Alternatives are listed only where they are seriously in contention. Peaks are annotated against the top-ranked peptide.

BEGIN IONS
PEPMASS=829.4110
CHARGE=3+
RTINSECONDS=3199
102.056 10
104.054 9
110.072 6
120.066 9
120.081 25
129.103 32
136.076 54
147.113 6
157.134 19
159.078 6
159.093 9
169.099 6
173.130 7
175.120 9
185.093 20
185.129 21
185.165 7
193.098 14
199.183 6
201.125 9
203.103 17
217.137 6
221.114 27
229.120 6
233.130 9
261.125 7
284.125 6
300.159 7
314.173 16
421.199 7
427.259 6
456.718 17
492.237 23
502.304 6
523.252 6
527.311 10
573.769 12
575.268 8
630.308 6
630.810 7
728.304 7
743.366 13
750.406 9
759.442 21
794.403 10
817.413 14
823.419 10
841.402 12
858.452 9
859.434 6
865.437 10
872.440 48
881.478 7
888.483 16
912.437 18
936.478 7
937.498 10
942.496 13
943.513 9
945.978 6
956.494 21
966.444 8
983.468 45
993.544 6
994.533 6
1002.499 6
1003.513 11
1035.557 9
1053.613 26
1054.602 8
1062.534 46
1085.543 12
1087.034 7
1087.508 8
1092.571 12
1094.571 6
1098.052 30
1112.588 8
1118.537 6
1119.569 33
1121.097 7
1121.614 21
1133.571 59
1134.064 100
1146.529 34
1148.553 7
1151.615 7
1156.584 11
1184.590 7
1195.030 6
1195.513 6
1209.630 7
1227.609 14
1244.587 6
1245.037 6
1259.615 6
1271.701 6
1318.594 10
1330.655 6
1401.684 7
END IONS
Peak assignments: b21²⁺ 13C (1134.064) | b21²⁺ (1133.571) | Imm-Y (136.076) | b15²⁺ (872.440) | b19²⁺ (1062.534) | b9 (983.468) | b10 (1146.529) | b20²⁺ (1098.052) | y2 (221.114) | b9²⁺ (492.237) | int AL (185.129) | b17²⁺ (956.494) | int AL-CO (157.134) | b8 (912.437) | y2-H2O (203.103) | b8²⁺ (456.718) | int EAL (314.173) | y12 (1227.609) | y8 (743.366) | y10 (1085.543) | b10²⁺ (573.769) | b7 (841.402) | y11 (1156.584) | y1-H2O (102.056) | b14²⁺ (794.403) | y16²⁺ (823.419) | Imm-W (159.093) | y1 (120.066) | Imm-M (104.054) | y6 (575.268) | b9-NH3 (966.444) | y12-H2O (1209.630) | b6 (728.304) | b7²⁺ (421.199) | b13 (1401.684) | b11²⁺ 13C (630.810) | b11²⁺ (630.308) | int APD (284.125) | a10 (1118.537) | b12 (1330.655) | b11 (1259.615) | int PA (169.099) | int PAPDAA (523.252)
ID: (pyro)-QREMEALAAYLAAWRPAPDAATT
How sure: very strong, 99%
Modified residues: cyclisation to pyroglutamate on the N-terminus; Precursor error: +2.1 ppm; Intensity explained: 59%; Bond coverage: 15 of 22; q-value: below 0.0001; Taxon: Nitratidesulfovibrio vulgaris; Observed mass: 2485.211 Da; Residues the ladder does not order: Q1-A6, P16-A17, P18-D19

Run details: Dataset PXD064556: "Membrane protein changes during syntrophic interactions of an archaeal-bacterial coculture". Species in the dataset: Nitratidesulfovibrio vulgaris str. Hildenborough and Methanococcus maripaludis S2. Conditions of this sample: material: whole cells; medium: CCMA medium, anaerobic, 37 °C; time: stationary phase. Proteins were digested with trypsin. Precursors were fragmented using HCD; instrument: Orbitrap Exploris 480.